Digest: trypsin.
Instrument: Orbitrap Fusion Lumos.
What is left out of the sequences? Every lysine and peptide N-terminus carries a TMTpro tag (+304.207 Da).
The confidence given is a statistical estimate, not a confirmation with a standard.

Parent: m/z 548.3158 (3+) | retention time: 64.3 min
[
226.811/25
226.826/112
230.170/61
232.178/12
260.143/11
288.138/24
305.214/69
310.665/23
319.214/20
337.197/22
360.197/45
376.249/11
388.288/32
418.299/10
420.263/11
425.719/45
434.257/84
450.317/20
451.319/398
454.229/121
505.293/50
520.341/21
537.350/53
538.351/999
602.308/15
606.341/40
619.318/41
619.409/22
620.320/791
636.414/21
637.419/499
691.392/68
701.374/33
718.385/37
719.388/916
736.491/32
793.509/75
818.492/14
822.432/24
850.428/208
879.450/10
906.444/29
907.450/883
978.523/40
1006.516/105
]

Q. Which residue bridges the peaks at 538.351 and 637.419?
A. They sit 99.068 apart, and that matches valine (V) (residue mass 99.068).

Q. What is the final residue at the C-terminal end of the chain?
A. Lysine (K).

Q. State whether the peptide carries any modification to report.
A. The answer is no.

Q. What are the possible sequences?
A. EADVMGVVSK
Conf.: 0.99
Next best: none found

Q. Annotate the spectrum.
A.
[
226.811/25 n/a
226.826/112 n/a
230.170/61 n/a
232.178/12 n/a
260.143/11 n/a
288.138/24 int(VMG)
305.214/69 tag ion
310.665/23 n/a
319.214/20 y_3++
337.197/22 n/a
360.197/45 n/a
376.249/11 n/a
388.288/32 n/a
418.299/10 n/a
420.263/11 n/a
425.719/45 n/a
434.257/84 b_1
450.317/20 n/a
451.319/398 y_1
454.229/121 n/a
505.293/50 b_2
520.341/21 y_2-H2O
537.350/53 n/a
538.351/999 y_2
602.308/15 b_3-H2O
606.341/40 n/a
619.318/41 n/a
619.409/22 y_3-H2O
620.320/791 b_3
636.414/21 n/a
637.419/499 y_3
691.392/68 a_4
701.374/33 b_4-H2O
718.385/37 n/a
719.388/916 b_4
736.491/32 y_4
793.509/75 y_5
818.492/14 n/a
822.432/24 a_5
850.428/208 b_5
879.450/10 a_6
906.444/29 n/a
907.450/883 b_6
978.523/40 a_7
1006.516/105 b_7
]

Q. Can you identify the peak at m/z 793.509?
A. mz=793.509; ion=y_5; description=the last 5 residues (GVVSK), charge 1+

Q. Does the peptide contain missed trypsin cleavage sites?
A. No.

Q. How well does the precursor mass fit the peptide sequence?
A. Theory gives m/z 548.3158; the error is then -0.1 ppm.

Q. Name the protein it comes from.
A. Co-chaperonin GroES (groES, Q6MI28), residues 215 to 224.